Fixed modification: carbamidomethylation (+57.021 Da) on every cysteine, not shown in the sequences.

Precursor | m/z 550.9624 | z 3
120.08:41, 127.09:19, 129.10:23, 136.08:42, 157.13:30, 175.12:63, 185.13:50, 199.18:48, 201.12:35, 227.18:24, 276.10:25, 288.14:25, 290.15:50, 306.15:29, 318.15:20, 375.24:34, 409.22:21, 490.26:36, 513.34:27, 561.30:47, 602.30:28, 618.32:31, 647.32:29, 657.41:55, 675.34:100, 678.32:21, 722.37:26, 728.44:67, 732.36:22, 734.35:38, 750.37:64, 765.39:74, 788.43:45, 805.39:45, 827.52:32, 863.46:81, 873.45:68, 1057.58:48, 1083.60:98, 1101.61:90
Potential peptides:
- GFHHGTLLLNADLSR (high)
Elemental formula: C73H115N23O21
Mass error: +1.0 ppm
Matched intensity: 33%
Bonds covered: 7 of 14
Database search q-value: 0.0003
Residues the ladder does not order: G1-L7, L13-S14
Ion assignments: {"y(6)": 675.34, "b(8)": 863.46, "b(7)": 750.37, "y(1)": 175.12, "y(5)": 561.30, "y(7)": 788.43, "imm F": 120.08, "y(4)": 490.26, "y(3)": 375.24, "a(7)": 722.37, "b(7)-H2O": 732.36, "HGTL internal": 409.22}

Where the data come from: Origin (species): Enterobacter cloacae. The study tests whether the membrane-permeabilizing enhancer NV716 lets oxadiazolone (OX) and cyclipostin/cyclophostin (CyC) inhibitors act on Enterobacter cloacae. It identifies their protein targets by click-chemistry activity-based protein profiling. Cultures were treated with alkyne probes iBPyneOX or CyC32yne plus NV716, or DMSO plus NV716 as the control. Biotin-clicked proteins were enriched on streptavidin and compared by label-free quantification. The sample was digested using trypsin. Spectrometer: Q Exactive Plus. Note that fragments of known charge are reported as if singly charged.